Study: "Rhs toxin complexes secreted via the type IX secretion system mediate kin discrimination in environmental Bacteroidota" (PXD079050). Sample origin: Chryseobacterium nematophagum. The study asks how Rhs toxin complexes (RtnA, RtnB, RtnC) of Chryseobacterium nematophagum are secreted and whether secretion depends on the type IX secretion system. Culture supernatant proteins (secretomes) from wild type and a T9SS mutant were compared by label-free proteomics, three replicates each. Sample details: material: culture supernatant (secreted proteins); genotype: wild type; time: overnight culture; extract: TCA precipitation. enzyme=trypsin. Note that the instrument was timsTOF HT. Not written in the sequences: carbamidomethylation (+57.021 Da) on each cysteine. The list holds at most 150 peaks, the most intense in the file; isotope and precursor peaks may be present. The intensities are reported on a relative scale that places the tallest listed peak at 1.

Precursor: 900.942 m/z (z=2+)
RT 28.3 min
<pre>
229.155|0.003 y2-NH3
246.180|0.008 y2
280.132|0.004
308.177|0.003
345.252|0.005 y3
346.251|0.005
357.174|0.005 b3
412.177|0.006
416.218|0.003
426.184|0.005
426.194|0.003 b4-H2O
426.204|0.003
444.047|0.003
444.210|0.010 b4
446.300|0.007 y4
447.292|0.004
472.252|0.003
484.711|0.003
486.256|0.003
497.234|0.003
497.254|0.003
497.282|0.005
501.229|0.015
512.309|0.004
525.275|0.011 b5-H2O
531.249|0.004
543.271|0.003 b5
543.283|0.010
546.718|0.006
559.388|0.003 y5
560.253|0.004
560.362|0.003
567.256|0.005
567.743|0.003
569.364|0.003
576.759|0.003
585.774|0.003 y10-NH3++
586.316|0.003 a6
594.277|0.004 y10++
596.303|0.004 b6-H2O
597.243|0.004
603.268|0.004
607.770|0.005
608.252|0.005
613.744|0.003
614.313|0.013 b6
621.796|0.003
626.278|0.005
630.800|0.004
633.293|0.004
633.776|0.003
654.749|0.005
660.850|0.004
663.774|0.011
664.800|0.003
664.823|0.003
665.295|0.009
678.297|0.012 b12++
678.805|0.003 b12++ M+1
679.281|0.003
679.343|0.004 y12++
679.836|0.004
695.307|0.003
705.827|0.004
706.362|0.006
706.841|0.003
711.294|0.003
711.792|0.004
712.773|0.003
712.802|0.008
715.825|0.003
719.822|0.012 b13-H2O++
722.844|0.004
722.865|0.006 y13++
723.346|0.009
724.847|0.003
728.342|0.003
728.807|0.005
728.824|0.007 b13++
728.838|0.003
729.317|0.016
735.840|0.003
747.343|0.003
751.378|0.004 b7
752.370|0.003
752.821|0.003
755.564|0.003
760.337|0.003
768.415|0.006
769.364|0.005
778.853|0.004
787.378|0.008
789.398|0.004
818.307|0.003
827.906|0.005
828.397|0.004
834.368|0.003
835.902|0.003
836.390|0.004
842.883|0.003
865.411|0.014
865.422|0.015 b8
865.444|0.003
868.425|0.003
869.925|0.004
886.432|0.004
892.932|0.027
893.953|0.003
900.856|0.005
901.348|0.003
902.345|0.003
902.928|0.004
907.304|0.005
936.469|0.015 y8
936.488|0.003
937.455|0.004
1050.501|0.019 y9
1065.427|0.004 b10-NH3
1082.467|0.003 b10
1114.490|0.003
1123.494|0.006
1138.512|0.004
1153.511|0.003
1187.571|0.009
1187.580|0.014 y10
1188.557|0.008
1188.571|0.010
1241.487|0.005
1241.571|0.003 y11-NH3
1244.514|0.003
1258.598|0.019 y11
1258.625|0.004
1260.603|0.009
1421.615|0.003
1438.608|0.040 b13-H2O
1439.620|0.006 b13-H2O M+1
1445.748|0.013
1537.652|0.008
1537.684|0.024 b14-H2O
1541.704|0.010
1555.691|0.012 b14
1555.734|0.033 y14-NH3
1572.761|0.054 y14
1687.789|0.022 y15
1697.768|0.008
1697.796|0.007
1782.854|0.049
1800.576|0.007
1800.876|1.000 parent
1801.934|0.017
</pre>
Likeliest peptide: IDQSVAHNGCCLTVVK
Confidence: 99%
Mods: only the fixed ones
Formula: C74H125N23O25S2
Share of listed intensity explained: 70%
Cleavages seen: 13 of 15
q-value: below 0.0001